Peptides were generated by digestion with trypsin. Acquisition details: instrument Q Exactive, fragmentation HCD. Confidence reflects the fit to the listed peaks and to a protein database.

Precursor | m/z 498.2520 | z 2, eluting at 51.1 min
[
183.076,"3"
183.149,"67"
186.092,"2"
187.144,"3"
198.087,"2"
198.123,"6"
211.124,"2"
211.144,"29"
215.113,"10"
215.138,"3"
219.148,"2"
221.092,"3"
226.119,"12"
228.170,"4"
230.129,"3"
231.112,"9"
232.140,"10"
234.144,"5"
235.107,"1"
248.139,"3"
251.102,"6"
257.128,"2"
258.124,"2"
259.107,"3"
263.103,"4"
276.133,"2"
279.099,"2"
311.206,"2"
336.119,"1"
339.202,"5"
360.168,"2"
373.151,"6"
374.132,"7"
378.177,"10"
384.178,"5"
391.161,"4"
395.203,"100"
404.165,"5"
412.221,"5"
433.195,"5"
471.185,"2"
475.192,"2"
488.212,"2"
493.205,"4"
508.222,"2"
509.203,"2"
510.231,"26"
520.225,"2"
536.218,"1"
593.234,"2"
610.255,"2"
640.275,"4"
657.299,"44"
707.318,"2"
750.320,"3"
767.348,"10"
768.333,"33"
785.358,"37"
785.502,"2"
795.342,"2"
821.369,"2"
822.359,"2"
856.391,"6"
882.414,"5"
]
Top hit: [Delta:H(2)C(2)]-LAQFDYGR
Estimated confidence: 85%
Monoisotopic mass: 994.4872 Da | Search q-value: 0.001 | Order not shown by the fragments: G7-R8
Annotation: 183.149 a2 | 211.144 b2 | 215.113 y2-NH3 | 221.092 internal-YG | 232.140 y2 | 235.107 internal-FD-CO | 248.139 internal-QF-CO | 251.102 internal-DY-CO | 263.103 internal-FD | 276.133 internal-QF | 279.099 internal-DY | 311.206 a3 | 336.119 internal-DYG | 339.202 b3 | 378.177 y3-NH3 | 384.178 y6-H2O++ | 391.161 internal-QFD | 395.203 y3 | 493.205 y4-NH3 | 510.231 y4 | 640.275 y5-NH3 | 657.299 y5 | 767.348 y6-H2O | 768.333 y6-NH3 | 785.358 y6 | 856.391 y7